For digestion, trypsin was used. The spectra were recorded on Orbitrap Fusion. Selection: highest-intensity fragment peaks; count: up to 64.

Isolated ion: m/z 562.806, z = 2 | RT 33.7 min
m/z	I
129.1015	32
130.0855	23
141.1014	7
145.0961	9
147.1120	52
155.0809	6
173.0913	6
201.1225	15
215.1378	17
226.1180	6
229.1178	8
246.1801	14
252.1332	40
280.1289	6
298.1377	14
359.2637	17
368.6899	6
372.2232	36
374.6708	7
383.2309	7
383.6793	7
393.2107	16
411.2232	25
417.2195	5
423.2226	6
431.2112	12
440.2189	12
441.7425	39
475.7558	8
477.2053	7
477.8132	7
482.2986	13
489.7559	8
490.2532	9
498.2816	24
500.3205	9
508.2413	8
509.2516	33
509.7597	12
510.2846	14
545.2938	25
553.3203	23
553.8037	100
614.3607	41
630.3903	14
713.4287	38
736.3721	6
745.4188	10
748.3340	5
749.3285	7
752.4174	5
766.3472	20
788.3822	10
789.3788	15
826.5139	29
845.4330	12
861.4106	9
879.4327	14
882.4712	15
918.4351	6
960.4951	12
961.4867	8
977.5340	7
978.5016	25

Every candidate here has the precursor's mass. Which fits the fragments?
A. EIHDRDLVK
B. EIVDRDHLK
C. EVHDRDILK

Answer: A, EIHDRDLVK. In terms of matched b and y ions, the counts are 14 for A, 6 for B and 5 for C.

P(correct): 99%
Annotation:
* 129.1015 = y1-H2O
* 130.0855 = y1-NH3
* 147.1120 = y1
* 201.1225 = int(DL-CO)
* 215.1378 = a2
* 229.1178 = int(DL)
* 246.1801 = y2
* 359.2637 = y3
* 374.6708 = b6-H2O^2
* 383.6793 = b6^2
* 431.2112 = b7-H2O^2
* 440.2189 = b7^2
* 441.7425 = y7^2
* 477.2053 = b4-H2O
* 489.7559 = b8^2
* 490.2532 = b8^2 isotope
* 498.2816 = y8^2
* 553.8037 = precursor-H2O^2
* 630.3903 = y5
* 745.4188 = y6
* 748.3340 = b6-H2O
* 749.3285 = b6-NH3
* 766.3472 = b6
* 861.4106 = b7-H2O
* 879.4327 = b7
* 882.4712 = y7
* 960.4951 = b8-H2O
* 961.4867 = b8-NH3
* 977.5340 = y8-H2O
* 978.5016 = b8